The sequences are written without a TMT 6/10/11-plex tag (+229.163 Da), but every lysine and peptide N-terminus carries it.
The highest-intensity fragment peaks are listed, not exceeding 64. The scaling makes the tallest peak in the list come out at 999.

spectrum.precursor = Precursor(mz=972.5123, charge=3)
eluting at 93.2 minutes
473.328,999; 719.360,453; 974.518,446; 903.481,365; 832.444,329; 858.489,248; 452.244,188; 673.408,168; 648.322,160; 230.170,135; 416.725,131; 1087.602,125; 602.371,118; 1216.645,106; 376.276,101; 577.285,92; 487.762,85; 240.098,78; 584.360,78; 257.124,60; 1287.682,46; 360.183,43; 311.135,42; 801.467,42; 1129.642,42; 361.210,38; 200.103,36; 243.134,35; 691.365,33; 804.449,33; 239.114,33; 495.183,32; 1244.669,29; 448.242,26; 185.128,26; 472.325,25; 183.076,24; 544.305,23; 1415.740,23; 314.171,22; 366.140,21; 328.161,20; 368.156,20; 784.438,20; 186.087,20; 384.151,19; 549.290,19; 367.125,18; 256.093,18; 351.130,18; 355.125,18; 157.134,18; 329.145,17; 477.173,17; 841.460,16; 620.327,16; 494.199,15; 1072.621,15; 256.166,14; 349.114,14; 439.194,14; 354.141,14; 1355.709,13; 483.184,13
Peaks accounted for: internal AL-28 157.134; internal AL 185.128; internal GQ 186.087; internal AQ 200.103; whole tag 230.170; internal IE 243.134; internal AAL 256.166; internal QQ 257.124; internal EAQ-18 311.135; internal AIE 314.171; internal AQQ 328.161; internal EAQ 329.145; b1 361.210; y1 376.276; b2 448.242; y2 473.328; a3 549.290; b3 577.285; y3-18 584.360; y3 602.371; a4 620.327; b4 648.322; y4 673.408; a5 691.365; b5 719.360; y5-17 784.438; y5 801.467; a6 804.449; b6 832.444; y6-17 841.460; y6 858.489; b7 903.481; b8 974.518; y8 1072.621; b9 1087.602; y9 1129.642; b10 1216.645; y10 1244.669; b11 1287.682; y11-17 1355.709; b12 1415.740
Interpretation: MSEAALAAIEAQQQDGTIGQAEPK
P(correct): 0.99
Mods: only the fixed ones | Molecular formula: C118[13C]8H209N31[15N]2O43S | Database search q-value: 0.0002 | Observed mass: 2914.515 Da

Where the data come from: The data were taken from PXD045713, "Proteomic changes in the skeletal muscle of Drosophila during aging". Organism(s): Drosophila melanogaster. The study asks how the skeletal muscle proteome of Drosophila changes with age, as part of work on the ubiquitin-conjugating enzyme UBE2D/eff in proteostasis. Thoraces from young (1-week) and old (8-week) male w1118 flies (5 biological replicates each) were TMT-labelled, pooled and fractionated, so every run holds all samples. Recorded for this sample: run type: fraction series; strain: w1118; material: thorax (skeletal muscle), male; mixed conditions: age 1 week and 8 weeks; fraction: 12. Proteolytic enzyme: trypsin. How were the spectra acquired? On Orbitrap Fusion, using HCD.